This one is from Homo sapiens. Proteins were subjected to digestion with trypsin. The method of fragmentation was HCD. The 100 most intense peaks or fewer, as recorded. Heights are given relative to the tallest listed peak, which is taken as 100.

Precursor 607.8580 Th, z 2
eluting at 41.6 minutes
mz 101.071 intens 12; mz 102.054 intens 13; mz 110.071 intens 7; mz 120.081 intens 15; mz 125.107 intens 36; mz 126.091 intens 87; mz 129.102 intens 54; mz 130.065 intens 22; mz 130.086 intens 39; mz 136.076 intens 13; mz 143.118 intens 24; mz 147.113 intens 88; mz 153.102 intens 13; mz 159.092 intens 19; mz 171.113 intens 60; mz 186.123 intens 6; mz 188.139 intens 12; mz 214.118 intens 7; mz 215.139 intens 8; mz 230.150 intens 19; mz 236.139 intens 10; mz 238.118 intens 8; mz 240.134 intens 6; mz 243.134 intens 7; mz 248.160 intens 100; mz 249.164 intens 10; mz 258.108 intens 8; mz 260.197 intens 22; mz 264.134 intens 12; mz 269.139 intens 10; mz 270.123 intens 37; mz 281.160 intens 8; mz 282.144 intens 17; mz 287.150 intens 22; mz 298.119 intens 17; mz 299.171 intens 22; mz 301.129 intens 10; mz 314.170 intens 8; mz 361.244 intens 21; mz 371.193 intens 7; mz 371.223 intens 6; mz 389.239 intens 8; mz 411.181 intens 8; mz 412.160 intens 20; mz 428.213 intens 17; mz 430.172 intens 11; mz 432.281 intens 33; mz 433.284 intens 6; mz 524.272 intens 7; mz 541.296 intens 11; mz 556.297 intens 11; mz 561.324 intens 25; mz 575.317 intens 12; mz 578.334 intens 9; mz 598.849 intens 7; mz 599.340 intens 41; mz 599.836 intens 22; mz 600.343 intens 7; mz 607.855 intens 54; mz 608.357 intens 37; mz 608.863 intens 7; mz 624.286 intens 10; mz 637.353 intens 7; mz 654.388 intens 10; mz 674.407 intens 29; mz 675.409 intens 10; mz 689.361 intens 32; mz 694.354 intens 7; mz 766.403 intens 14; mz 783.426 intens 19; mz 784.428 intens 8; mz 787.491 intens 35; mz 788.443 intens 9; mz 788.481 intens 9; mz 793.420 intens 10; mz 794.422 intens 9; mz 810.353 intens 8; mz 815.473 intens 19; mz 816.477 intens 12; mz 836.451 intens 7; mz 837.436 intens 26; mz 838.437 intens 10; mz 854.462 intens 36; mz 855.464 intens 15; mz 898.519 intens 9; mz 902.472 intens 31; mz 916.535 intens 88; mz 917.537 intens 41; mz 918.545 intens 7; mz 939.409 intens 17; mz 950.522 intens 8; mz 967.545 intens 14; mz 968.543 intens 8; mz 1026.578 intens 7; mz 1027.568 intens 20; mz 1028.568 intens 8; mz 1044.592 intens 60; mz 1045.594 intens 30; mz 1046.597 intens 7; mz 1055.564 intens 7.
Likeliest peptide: [Acetyl]-KQELLEALTK [0.99]
PTMs: acetylation on the N-terminus | Precursor mass error: +7.9 ppm | Cleavages seen: 9 of 9 | Protein: X-ray repair cross-complementing protein 6 (XRCC6, P12956) | Neutral mass: 1213.701 Da
Fragment matches: imm(Q) 101.071, imm(E) 102.054, y(1)-H2O+ 129.102, y(1)-NH3+ 130.086, a(1)+ 143.118, y(1)+ 147.113, b(1)+ 171.113, int LT 215.139, y(2)-H2O+ 230.150, int EL 243.134, y(2)+ 248.160, y(2)+ M+1 249.164, int QE 258.108, b(2)-NH3+ 282.144, b(2)+ 299.171, int LEA 314.170, y(3)+ 361.244, int QEL 371.193, b(3)+ 428.213, y(4)+ 432.281, y(4)+ M+1 433.284, b(4)-NH3+ 524.272, b(4)+ 541.296, y(5)+ 561.324, p-H2O++ 598.849, p-NH3++ 599.340, p++ 607.855, p++ M+1 608.357, p++ M+2 608.863, b(5)-NH3+ 637.353, b(5)+ 654.388, y(6)+ 674.407, y(6)+ M+1 675.409, b(6)-NH3+ 766.403, b(6)+ 783.426, b(6)+ M+1 784.428, y(7)+ 787.491, b(7)-H2O+ 836.451, b(7)-NH3+ 837.436, b(7)-NH3+ M+1 838.437, b(7)+ 854.462, b(7)+ M+1 855.464, y(8)-H2O+ 898.519, y(8)+ 916.535, y(8)+ M+1 917.537, y(8)+ M+2 918.545, b(8)-NH3+ 950.522, b(8)+ 967.545, b(8)+ M+1 968.543, y(9)-H2O+ 1026.578, y(9)-NH3+ 1027.568, y(9)-NH3+ M+1 1028.568, y(9)+ 1044.592, y(9)+ M+1 1045.594, y(9)+ M+2 1046.597